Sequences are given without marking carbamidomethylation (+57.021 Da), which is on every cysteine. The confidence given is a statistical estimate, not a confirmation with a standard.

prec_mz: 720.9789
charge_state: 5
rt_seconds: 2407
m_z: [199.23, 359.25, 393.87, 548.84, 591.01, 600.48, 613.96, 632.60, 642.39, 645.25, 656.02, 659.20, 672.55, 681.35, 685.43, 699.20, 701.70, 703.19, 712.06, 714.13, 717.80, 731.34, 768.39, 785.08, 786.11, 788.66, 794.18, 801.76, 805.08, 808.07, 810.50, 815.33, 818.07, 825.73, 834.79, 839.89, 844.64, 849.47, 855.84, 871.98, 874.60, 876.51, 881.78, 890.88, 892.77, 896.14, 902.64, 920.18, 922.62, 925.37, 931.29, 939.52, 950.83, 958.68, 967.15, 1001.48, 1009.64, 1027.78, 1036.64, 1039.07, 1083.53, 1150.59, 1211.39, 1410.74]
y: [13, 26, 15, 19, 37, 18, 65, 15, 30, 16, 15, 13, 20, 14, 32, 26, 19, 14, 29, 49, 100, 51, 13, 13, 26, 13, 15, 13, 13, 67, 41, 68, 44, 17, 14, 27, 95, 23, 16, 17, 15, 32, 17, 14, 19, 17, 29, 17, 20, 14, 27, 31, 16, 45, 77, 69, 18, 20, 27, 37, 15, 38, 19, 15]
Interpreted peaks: 359.25 -> y3 | 393.87 -> y7^2 | 591.01 -> y11^2 | 600.48 -> y5 or b5 | 613.96 -> y17^3 | 685.43 -> y19^3 | 717.80 -> parent-H2O^5 | 731.34 -> y20^3 | 768.39 -> y7-H2O | 808.07 -> b21^3 | 810.50 -> b7 | 818.07 -> b14^2 or y22^3 | 920.18 -> y17^2 | 939.52 -> b25^3 | 1001.48 -> y27^3 or b27^3 | 1027.78 -> y19^2 | 1036.64 -> b9 | 1039.07 -> b28^3 | 1083.53 -> y10 | 1150.59 -> b10 | 1211.39 -> b21^2 | 1410.74 -> b12
Matches:
1) VQTDRPIPENPYHSKPRPPPNPPAEGELKPSR, 99%
Molecular formula: C159H250N48O48 | Precursor error: -0.4 ppm | Explained intensity: 44% | Protein: NADH dehydrogenase [ubiquinone] 1 alpha subcomplex subunit 8 (NDUFA8, A0ABM5F5D7) | Species: Pogona vitticeps | Measured neutral mass: 3599.858 Da | Order taken from the database: V1-I7, P8-E9, P11-Y12, S14-K15, P16-N21, P23-E25, G26-L28, P30-R32

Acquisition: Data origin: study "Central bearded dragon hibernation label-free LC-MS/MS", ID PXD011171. Sample organism: Pogona vitticeps. The enzyme used for digestion was trypsin. The mass spectrometer used for acquisition was Orbitrap Fusion Lumos. Fragments were measured at unit resolution, so match them within 0.5 m/z.